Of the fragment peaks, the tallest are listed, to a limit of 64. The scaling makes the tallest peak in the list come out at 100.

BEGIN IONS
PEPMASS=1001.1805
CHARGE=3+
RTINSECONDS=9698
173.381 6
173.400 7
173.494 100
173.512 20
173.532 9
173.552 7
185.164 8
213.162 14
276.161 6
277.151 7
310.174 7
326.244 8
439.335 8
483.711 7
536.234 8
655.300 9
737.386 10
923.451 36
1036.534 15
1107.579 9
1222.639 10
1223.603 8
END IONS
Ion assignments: [(923.451, "y(8)"), (1036.534, "y(9)"), (213.162, "b(2)"), (737.386, "y(6)"), (1107.579, "y(10)"), (536.234, "y(4)-NH3"), (439.335, "b(4)"), (185.164, "a(2)"), (326.244, "b(3)"), (310.174, "y(2)")]
Likeliest peptide: VLILDEPTNNLDIESIDALGEAINEYK (0.90)
Chemical formula: C132H213N31O48
Calculated mass: 3000.5179 Da
Share of listed intensity explained: 38%
Bond coverage: 8 of 26
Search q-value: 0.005
Source protein: ATP-binding cassette sub-family F member 1 (ABCF1, Q8NE71)
Location: 763-789
Species: Homo sapiens
Termini: one end was not made by the enzyme

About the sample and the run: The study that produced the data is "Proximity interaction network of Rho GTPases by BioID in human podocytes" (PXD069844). The origin of the sample is Homo sapiens. The protein sample was treated with trypsin for digestion. Recorded on Orbitrap Fusion.